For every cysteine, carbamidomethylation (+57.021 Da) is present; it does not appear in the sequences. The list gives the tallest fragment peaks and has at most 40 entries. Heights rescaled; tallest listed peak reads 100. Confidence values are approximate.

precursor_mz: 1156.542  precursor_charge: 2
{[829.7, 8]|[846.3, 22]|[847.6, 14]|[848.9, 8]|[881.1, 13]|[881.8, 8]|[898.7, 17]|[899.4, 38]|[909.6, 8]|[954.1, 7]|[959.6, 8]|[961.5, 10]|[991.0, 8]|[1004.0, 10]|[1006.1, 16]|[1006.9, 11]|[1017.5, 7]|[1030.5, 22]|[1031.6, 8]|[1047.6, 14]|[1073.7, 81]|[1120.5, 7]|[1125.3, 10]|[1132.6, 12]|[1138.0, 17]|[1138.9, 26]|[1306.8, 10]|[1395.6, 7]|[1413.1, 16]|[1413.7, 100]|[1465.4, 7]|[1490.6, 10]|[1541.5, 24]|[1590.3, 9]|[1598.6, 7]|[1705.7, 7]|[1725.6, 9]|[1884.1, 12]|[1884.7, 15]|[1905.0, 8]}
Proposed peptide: GVSAIDVEGAPFYGPEEDAELF (prob. 0.60)
Identified fragments:
{[829.7, 8] ?|[846.3, 22] ?|[847.6, 14] ?|[848.9, 8] ?|[881.1, 13] ?|[881.8, 8] ?|[898.7, 17] ?|[899.4, 38] b10+|[909.6, 8] ?|[954.1, 7] ?|[959.6, 8] ?|[961.5, 10] ?|[991.0, 8] ?|[1004.0, 10] ?|[1006.1, 16] ?|[1006.9, 11] ?|[1017.5, 7] ?|[1030.5, 22] ?|[1031.6, 8] ?|[1047.6, 14] ?|[1073.7, 81] ?|[1120.5, 7] ?|[1125.3, 10] ?|[1132.6, 12] ?|[1138.0, 17] ?|[1138.9, 26] ?|[1306.8, 10] b13+|[1395.6, 7] y12-H2O+|[1413.1, 16] ?|[1413.7, 100] y12+|[1465.4, 7] ?|[1490.6, 10] ?|[1541.5, 24] y14+|[1590.3, 9] ?|[1598.6, 7] ?|[1705.7, 7] ?|[1725.6, 9] ?|[1884.1, 12] ?|[1884.7, 15] y17+|[1905.0, 8] b19+}

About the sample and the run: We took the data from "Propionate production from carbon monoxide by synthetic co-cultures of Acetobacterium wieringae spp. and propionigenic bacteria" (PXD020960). Organisms in this study: Acetobacterium wieringae and Anaerotignum neopropionicum DSM 3847. The sample: strain: Acetobacterium wieringae strain JM + Anaerotignum neopropionicum DSM 3847; material: cell pellet; treatment: carbon monoxide with 20 mM acetate; medium: basal medium with 1 mM formate, 0.1 g/L yeast extract, 20 mM acetate, CO/N2/CO2 (50:30:20) headspace; time: day 15; extract: SDS lysate, in-gel trypsin digest; fraction: gel slice 2. Cleavage enzyme: trypsin. Spectra were acquired by CID fragmentation; the instrument was LTQ Orbitrap. Fragment masses are of low resolution, good to about 0.5 m/z.